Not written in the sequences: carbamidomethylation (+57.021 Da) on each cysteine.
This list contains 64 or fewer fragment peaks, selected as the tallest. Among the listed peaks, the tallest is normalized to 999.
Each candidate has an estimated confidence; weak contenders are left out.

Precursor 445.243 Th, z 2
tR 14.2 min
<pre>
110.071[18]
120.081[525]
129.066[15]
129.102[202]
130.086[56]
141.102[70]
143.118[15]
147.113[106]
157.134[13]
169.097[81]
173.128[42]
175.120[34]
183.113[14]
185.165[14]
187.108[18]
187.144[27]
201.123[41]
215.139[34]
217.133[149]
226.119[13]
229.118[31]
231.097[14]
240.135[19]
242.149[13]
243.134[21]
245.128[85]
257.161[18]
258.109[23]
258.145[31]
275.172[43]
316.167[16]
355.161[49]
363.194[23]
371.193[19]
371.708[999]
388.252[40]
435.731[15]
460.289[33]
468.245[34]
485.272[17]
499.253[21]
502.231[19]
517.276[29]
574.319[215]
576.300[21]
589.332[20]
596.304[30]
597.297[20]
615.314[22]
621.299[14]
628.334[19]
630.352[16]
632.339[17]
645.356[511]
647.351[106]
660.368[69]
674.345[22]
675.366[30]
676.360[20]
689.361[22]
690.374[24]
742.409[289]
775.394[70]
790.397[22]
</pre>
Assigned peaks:
ion	m/z
y1	147.11
y2	275.17
y3	388.25
y5	574.32
y6	645.36
y7	742.41
y7^2+	371.71
b2	245.13
b3	316.17
b5	502.23
b6	615.31
y1-18	129.10
y1-17	130.09
y2-18	257.16
y2-17	258.15
y6-17	628.33
y7-17^2+	363.19
a2	217.13
int. AG	129.07
int. PA-28	141.10
int. PA	169.10
int. EL-28	215.14
int. PAG	226.12
int. LQ	242.15
int. EL	243.13
int. AGE	258.11
int. PAGE	355.16
int. ELQ	371.19
int. PAGEL	468.25
int. PAGELQ	596.30
imm. F	120.08
Leading candidate: FPAGELQK (confidence 0.99)
Modifications: none
Theoretical neutral mass: 888.4705 Da
Share of listed intensity explained: 81%
Measured neutral mass: 888.471 Da

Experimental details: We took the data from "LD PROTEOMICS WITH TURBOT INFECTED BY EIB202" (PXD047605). The sample comes from Scophthalmus maximus. Conditions of this sample: material: liver lipid droplets; time: 48 hours post-injection; treatment: PBS injection (control). The peptides result from digestion with trypsin. Measured on Q Exactive HF (HCD).